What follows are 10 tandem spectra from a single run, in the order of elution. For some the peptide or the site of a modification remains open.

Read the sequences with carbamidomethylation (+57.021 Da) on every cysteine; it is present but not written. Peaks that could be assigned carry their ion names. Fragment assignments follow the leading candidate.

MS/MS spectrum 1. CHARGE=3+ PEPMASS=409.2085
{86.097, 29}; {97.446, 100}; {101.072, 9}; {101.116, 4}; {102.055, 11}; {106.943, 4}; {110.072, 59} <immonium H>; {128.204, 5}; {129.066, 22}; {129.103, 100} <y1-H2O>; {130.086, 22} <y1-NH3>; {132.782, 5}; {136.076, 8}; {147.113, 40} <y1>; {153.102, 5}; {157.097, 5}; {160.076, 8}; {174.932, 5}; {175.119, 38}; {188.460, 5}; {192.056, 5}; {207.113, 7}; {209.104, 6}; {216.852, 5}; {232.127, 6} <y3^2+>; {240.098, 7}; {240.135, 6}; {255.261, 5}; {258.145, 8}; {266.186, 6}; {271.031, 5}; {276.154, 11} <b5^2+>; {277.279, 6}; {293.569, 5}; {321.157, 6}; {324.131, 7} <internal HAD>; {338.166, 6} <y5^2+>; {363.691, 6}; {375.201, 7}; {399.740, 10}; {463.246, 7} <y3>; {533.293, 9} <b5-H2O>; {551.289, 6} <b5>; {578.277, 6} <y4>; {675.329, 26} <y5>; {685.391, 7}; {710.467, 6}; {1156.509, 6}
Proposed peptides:
- KVHADPDCRK, probability 90%
Theoretical neutral mass: 1224.6033 Da

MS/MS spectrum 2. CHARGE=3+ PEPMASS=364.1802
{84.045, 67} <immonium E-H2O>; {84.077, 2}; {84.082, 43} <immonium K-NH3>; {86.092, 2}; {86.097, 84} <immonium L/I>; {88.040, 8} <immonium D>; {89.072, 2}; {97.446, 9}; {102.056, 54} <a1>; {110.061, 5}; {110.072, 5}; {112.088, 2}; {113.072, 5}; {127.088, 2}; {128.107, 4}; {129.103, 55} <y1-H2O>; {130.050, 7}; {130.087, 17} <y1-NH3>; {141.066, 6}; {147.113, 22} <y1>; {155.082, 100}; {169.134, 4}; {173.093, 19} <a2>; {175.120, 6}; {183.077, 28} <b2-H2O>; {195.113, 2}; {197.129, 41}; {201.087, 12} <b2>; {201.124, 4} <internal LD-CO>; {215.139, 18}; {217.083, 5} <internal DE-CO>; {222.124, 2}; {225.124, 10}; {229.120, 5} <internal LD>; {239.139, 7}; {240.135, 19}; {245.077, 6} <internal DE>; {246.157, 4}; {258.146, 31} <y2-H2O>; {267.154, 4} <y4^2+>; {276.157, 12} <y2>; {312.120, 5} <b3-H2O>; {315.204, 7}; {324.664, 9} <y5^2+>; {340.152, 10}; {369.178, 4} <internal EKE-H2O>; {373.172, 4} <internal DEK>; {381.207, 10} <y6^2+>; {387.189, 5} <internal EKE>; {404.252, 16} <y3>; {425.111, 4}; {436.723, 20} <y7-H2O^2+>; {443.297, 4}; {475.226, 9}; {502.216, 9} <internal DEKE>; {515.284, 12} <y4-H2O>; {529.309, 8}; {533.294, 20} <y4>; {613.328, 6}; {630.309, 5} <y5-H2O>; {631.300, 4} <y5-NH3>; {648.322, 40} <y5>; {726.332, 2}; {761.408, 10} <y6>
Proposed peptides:
- EAELDEKEK, probability 99%
Theoretical neutral mass: 1089.5190 Da

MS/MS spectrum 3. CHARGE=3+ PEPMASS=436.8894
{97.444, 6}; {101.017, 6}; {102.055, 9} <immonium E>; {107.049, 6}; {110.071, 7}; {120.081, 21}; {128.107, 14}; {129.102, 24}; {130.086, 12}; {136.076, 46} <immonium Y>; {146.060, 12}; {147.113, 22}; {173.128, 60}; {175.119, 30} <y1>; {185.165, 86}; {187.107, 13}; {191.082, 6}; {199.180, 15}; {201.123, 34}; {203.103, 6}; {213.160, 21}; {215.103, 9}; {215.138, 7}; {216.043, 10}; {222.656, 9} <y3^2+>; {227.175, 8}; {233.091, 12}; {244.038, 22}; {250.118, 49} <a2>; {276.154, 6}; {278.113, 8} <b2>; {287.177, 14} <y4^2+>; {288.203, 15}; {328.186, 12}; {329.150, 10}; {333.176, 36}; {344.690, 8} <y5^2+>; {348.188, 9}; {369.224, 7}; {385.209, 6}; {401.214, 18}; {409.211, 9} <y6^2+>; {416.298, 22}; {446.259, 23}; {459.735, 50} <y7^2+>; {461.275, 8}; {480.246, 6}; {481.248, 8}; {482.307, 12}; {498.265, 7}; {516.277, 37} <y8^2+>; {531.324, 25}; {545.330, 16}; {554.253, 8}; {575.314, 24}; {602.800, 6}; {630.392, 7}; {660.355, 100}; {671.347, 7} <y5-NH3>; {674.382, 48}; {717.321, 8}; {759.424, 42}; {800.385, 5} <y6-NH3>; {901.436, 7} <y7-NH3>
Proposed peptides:
- NYITEDELRR, probability 99%
Theoretical neutral mass: 1307.6470 Da
Likely co-fragmented peptide: IVDVIGEK, 2+, precursor 436.76. Ions: 147.113 -> y1, 213.160 -> b2, 276.154 -> y2, 328.186 -> b3, 333.176 -> y3, 446.259 -> y4, 545.330 -> y5, 660.355 -> y6, 759.424 -> y7

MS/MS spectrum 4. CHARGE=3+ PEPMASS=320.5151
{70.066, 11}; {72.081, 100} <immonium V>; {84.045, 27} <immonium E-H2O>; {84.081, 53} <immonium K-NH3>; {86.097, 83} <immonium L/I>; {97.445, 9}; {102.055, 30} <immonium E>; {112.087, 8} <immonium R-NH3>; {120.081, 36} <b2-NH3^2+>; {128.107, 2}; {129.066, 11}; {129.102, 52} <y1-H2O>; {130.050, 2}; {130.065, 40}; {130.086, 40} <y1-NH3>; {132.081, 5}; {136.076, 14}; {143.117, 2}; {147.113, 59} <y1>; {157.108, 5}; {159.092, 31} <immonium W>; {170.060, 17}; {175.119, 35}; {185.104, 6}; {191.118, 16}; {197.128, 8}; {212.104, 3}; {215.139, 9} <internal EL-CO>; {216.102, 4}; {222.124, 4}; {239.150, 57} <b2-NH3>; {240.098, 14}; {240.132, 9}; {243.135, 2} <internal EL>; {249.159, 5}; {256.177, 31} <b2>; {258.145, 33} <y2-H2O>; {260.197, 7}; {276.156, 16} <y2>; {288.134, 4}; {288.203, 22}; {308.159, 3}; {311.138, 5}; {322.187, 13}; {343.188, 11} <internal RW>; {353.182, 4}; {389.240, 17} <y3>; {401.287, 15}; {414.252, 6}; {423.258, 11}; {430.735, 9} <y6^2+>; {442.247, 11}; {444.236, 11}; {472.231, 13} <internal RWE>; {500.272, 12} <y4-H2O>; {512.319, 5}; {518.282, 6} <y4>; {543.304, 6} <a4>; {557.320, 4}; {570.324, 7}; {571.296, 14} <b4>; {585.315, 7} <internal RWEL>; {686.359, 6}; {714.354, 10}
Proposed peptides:
- VRWELEK, probability 99%
Theoretical neutral mass: 958.5236 Da

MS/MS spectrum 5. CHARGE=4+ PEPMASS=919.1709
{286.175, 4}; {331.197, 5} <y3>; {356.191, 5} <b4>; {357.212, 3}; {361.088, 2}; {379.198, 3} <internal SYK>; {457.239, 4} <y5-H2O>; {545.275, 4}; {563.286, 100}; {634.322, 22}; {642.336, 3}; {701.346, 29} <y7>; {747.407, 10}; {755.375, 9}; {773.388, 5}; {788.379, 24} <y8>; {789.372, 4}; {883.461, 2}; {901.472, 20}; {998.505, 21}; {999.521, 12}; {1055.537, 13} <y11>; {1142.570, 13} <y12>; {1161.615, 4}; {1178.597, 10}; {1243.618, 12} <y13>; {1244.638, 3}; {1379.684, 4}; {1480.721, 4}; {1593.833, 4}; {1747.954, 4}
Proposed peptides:
- GLGQM[+15.9949]TTNADTDGDSYKDKTESVTSGPLSPEGSPSK, probability 90%
Theoretical neutral mass: 3672.6585 Da

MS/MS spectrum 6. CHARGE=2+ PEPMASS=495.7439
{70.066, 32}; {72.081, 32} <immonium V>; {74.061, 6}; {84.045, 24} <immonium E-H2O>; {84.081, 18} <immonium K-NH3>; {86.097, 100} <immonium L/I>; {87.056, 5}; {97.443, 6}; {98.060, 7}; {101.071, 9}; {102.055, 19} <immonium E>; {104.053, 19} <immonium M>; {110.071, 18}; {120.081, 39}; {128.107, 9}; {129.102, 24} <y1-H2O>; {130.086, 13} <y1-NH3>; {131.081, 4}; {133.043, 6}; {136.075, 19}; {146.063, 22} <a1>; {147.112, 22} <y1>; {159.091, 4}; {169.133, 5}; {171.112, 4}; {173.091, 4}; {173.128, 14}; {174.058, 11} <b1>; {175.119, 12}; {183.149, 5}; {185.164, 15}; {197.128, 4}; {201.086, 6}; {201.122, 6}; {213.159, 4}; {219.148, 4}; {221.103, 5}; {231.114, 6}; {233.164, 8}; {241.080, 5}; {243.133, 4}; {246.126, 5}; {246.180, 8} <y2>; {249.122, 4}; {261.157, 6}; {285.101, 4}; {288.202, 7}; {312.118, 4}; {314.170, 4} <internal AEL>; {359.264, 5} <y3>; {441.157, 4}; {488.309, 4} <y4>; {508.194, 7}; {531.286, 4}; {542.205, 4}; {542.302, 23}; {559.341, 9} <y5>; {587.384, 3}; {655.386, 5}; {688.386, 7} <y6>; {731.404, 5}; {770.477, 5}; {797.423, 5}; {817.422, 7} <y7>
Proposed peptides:
- [+42.0106]-MEEAELVK, probability 99%
Theoretical neutral mass: 989.4739 Da

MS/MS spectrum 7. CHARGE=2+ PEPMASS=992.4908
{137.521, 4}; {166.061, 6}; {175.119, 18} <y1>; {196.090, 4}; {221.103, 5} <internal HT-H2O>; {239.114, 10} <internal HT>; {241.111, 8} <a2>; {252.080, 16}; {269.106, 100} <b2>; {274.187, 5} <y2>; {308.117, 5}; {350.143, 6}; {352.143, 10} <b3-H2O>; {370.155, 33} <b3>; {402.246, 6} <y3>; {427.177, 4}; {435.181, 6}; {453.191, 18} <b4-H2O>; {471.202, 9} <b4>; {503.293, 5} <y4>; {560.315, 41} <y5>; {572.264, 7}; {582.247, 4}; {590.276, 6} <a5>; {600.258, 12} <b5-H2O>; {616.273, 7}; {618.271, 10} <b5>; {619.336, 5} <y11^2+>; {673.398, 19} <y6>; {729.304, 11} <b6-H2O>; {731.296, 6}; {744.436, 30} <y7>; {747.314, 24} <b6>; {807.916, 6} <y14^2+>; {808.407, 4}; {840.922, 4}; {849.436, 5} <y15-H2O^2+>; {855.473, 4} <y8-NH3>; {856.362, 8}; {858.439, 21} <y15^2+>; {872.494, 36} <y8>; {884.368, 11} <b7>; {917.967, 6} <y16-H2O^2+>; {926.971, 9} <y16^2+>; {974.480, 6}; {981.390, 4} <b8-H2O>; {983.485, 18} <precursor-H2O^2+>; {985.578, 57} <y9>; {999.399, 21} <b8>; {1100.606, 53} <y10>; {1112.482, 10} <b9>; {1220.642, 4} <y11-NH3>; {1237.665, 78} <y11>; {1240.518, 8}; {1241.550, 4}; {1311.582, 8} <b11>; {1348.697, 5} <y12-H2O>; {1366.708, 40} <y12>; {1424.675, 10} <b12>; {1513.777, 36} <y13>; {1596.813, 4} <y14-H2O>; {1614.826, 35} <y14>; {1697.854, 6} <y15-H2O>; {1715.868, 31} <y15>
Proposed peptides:
- MHTTFEHDIQALGTQVR, probability 99%
Theoretical neutral mass: 1982.9632 Da

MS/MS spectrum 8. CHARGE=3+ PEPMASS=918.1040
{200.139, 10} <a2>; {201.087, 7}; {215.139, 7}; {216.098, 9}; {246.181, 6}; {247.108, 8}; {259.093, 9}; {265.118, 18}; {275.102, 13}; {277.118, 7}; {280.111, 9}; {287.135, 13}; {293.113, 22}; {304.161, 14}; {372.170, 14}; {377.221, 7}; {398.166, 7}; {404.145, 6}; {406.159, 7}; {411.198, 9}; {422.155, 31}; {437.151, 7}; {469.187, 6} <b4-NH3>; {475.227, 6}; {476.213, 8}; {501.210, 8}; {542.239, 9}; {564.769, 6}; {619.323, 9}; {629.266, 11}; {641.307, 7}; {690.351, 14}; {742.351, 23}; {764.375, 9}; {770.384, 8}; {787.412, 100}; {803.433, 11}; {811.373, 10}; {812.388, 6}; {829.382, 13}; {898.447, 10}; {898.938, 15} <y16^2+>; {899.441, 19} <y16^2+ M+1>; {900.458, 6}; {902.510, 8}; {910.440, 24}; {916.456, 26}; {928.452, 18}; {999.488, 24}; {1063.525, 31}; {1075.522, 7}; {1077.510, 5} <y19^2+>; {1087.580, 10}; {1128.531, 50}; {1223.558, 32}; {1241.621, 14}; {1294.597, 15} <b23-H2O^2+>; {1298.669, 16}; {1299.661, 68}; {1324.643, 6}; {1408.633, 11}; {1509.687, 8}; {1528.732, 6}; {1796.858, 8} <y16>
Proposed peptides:
- QVEELEEVPEETQAEHNLSSVLDK, probability 60%
Likely co-fragmented peptide: AYHEQLSVAEITNACFEPANQMVK, 3+, precursor 917.44. Ions: 246.181 -> y2, 377.221 -> y3, 501.210 -> b4, 619.323 -> y5, 629.266 -> b5, 742.351 -> b6, 787.412 -> y7, 829.382 -> b7, 916.456 -> y8, 928.452 -> b8, 999.488 -> b9, 1063.525 -> y9, 1128.531 -> b10, 1223.558 -> y10, 1241.621 -> b11, 1408.633 -> y12, 1509.687 -> y13

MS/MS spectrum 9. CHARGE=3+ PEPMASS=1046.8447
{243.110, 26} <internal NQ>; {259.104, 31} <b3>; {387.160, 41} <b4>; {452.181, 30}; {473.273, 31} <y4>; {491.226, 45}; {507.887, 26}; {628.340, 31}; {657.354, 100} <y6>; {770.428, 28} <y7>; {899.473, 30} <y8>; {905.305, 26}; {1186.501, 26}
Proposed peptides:
- SGNQVSEYISNTFLDKQNDVEIPSPTQK, probability 60%

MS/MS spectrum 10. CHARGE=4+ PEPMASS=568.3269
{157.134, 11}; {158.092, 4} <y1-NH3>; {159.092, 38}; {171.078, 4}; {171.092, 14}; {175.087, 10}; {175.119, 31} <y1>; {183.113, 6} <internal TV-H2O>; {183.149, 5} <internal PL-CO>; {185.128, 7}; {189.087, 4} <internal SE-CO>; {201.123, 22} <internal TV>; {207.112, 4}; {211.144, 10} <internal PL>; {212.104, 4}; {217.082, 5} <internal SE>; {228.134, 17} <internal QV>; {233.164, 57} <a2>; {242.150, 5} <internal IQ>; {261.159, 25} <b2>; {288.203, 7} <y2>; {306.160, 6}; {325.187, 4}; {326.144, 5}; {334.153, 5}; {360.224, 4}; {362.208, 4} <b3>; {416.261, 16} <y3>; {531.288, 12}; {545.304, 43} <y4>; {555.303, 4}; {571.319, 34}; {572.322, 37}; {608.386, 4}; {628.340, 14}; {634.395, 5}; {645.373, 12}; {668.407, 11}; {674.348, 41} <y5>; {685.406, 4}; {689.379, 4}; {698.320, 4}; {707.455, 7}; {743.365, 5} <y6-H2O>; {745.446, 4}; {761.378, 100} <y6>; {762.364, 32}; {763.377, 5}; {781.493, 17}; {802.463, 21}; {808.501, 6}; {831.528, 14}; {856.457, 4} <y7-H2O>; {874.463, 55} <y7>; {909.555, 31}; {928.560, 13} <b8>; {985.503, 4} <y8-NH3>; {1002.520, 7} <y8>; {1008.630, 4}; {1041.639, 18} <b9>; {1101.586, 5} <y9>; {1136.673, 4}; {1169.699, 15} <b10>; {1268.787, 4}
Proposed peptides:
- LFTTVRPLIQVQLSEEQIR, probability 99%
Theoretical neutral mass: 2269.2794 Da

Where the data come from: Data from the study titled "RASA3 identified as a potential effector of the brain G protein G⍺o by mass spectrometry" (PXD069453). The sample was sourced from Mus musculus. Peptides were produced with trypsin as the protease. Fragmentation by HCD; spectra measured on Q Exactive Plus.